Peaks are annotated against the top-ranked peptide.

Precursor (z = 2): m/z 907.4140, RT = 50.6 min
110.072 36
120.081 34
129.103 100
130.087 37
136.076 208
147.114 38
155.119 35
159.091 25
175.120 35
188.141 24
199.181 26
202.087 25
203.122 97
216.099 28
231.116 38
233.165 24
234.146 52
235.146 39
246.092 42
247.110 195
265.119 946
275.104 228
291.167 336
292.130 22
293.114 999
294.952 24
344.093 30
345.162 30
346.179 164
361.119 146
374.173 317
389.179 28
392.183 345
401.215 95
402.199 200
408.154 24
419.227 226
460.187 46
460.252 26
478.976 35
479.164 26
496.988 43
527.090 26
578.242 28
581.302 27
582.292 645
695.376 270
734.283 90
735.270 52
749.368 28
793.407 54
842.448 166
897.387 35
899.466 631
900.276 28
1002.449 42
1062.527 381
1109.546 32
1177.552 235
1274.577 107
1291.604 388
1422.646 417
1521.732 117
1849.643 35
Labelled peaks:
147.114  y1
234.146  y2
291.167  y3
419.227  y4
582.292  y5
695.376  y6
842.448  y7
899.466  y8
1062.527  y9
1177.552  y10
1291.604  y11
1422.646  y12
293.114  b2
392.183  b3
129.103  y1-H2O
130.087  y1-NH3
401.215  y4-H2O
402.199  y4-NH3
1274.577  y11-NH3
275.104  b2-H2O
374.173  b3-H2O
734.283  b6-H2O
735.270  b6-NH3
265.119  a2
203.122  internal VM-CO
231.116  internal VM
246.092  internal MN
292.130  internal YQ
345.162  internal VMN
361.119  internal MND
460.187  internal VMND
120.081  imm(F)
136.076  imm(Y)
Proposed peptide: EYVMNDYGFIYQGSK (confident, 99%)
Chemical formula: C83H116N18O26S
Share of listed intensity explained: 86%
Protein: Protein-glutamine gamma-glutamyltransferase 5 (TGM5, O43548)
Organism: Homo sapiens
Neutral mass: 1812.813 Da
Stretches of unproven order: E1-Y2

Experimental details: The specimen is from Homo sapiens. Precursors were fragmented using HCD.